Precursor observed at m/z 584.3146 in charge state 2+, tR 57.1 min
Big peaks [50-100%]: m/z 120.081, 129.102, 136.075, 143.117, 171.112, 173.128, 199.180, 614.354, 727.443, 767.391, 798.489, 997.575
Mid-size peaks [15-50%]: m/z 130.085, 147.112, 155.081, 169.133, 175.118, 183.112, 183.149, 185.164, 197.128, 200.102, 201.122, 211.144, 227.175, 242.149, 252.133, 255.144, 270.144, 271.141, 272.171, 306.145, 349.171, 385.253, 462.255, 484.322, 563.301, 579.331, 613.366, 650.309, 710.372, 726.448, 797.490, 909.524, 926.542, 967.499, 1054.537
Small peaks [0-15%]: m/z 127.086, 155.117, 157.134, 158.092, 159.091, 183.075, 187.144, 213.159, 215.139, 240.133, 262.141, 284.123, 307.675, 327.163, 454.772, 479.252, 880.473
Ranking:
1. ISSIGFTLSDK, probability 99%
Molecular formula: C52H86N12O18
Theoretical neutral mass: 1166.6183 Da
Backbone bonds with an ion: 10 of 10
Protein's organism: Mus musculus
Observed mass: 1166.615 Da
Order not shown by the fragments: none
Ions assigned:
m/z 173.128: a2+
m/z 767.391: y7+
m/z 129.102: y1-H2O+
m/z 120.081: immonium F
m/z 270.144: b3-H2O+
m/z 201.122: b2+
m/z 1054.537: y10+
m/z 349.171: y3+
m/z 147.112: y1+
m/z 563.301: y5+
m/z 183.112: b2-H2O+
m/z 130.085: y1-NH3+
m/z 967.499: y9+
m/z 710.372: y6+
m/z 462.255: y4+
m/z 306.145: GFT internal
m/z 262.141: y2+
m/z 880.473: y8+
Looks chimeric with: AVAQALEVIPR, 2+, precursor 583.84. Ions: b2+ 171.112, y1+ 175.118, b3+ 242.149, y2+ 272.171, y3+ 385.253, y4+ 484.322, y5+ 613.366, y6+ 726.448, y7+ 797.490

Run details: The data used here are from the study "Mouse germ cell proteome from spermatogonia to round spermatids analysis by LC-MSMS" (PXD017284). The sample was taken from Mus musculus. The sample: material: male germ cells; fraction: fraction 4. Digestion of the proteins employed trypsin. Instrument: Q Exactive HF, HCD.